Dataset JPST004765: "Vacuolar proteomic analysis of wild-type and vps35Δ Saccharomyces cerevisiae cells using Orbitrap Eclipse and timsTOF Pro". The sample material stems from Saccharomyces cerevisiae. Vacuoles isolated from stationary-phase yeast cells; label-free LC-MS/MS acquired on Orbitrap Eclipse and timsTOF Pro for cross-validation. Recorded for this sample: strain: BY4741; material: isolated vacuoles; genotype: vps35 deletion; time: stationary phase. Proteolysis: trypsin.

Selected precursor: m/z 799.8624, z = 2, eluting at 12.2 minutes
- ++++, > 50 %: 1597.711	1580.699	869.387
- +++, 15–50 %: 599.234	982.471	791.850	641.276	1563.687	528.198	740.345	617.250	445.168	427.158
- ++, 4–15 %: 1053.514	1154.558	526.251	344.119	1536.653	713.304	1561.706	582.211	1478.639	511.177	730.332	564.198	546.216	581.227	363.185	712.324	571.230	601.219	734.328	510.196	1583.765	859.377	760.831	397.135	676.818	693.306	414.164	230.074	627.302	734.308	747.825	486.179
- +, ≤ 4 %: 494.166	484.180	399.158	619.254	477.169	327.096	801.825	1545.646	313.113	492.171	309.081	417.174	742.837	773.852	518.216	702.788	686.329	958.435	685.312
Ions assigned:
y3: 363.185
y4: 526.251
y5: 641.276
y6: 740.345
y7: 869.387
y8: 982.471
y9: 1053.514
y10: 1154.558
y13(2+): 742.837
b2: 230.074
b3: 344.119
b4: 445.168
b5: 546.216
b6: 617.250
b7: 730.332
b8: 859.377
b9: 958.435
y12-NH3(2+): 676.818
y13-NH3(2+): 734.328
b3-NH3: 327.096
b4-H2O: 427.158
b5-H2O: 528.198
b6-H2O: 599.234
b7-H2O: 712.324
b7-NH3: 713.304
a4: 417.174
a5: 518.216
Interpretation: NDNTTAIEVDYSEK, secure
Modifications: none
Calculated mass: 1597.7108 Da
Precursor error: -0.3 ppm
Matched intensity: 49%
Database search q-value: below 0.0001
Observed mass: 1597.710 Da
Residues whose order the peaks leave open: S12-K14